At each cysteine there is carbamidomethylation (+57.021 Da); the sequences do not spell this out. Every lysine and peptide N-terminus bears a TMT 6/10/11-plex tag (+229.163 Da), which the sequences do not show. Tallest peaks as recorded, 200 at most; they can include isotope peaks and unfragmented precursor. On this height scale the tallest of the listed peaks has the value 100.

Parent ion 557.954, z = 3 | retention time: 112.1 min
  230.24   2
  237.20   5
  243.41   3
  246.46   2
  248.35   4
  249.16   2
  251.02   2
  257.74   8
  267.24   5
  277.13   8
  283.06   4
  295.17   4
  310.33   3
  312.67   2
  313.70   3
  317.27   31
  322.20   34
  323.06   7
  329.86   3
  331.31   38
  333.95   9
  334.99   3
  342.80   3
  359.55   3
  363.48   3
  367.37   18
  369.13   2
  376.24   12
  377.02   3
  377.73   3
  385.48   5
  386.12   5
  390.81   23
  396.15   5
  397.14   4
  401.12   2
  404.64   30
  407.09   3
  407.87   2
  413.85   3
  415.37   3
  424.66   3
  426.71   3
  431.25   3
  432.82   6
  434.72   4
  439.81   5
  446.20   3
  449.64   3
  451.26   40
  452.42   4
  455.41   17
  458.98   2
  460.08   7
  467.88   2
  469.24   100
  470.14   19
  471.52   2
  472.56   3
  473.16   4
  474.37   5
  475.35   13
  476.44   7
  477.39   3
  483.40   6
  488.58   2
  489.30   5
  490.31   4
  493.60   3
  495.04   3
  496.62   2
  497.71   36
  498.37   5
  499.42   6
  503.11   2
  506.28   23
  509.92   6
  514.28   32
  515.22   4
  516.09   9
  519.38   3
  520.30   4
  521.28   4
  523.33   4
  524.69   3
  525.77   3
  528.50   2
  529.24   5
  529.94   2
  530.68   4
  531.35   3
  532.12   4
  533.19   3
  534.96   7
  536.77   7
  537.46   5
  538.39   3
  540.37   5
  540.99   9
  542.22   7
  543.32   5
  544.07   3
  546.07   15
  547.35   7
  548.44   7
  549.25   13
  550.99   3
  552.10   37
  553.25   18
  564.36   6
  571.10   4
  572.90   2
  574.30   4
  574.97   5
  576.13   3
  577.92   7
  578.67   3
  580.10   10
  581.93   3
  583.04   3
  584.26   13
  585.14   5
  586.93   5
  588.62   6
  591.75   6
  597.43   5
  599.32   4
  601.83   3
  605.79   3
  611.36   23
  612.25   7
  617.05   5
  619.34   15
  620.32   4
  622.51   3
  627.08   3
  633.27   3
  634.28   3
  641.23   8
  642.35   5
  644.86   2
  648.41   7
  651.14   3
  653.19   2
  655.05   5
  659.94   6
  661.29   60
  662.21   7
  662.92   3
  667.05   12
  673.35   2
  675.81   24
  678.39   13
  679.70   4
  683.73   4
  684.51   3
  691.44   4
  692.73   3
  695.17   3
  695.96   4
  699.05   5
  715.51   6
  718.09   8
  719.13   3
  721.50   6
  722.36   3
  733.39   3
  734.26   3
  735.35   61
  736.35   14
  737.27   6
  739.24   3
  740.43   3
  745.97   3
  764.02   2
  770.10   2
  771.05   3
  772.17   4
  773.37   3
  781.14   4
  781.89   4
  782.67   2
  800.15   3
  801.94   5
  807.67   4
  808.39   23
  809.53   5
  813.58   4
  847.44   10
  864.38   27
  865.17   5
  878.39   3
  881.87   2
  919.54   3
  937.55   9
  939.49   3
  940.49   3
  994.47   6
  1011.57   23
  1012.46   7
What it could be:
1. HFFFEGNLEFR [99%]
Modifications: only the fixed ones
Elemental formula: C78[13C]4H111N18[15N]O19
Monoisotopic mass: 1670.8408 Da
Bonds covered: 7 of 10
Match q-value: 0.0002
Precursor neutral mass: 1670.840 Da
Order taken from the database: H1-F2, N7-L8, F10-R11
Fragment matches:
- y2, 322.20
- b3^2, 331.31
- b4^2, 404.64
- y3, 451.26
- y3 isotope, 452.42
- b5^2, 469.24
- b6^2, 497.71
- y8^2, 506.28
- b2, 514.28
- b2 isotope, 515.22
- prec-H2O^3, 552.10
- y9^2, 580.10
- b8^2, 611.36
- b3, 661.29
- b3 isotope, 662.21
- b9-H2O^2, 667.05
- b9^2, 675.81
- y5, 678.39
- y6, 735.35
- y6 isotope, 736.35
- b4, 808.39
- b4 isotope, 809.53
- y7, 864.38
- b5, 937.55
- y8, 1011.57
- y8 isotope, 1012.46

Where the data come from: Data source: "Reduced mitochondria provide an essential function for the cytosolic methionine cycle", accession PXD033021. The sample derives from Paratrimastix pyriformis. Sample details: material: cells; tmt channels: differential centrifugation subcellular fractions (LOPIT). The proteins had been digested by trypsin. Fragmentation by CID; spectra measured on Orbitrap Fusion. Fragment masses are of low resolution, good to about 0.5 m/z.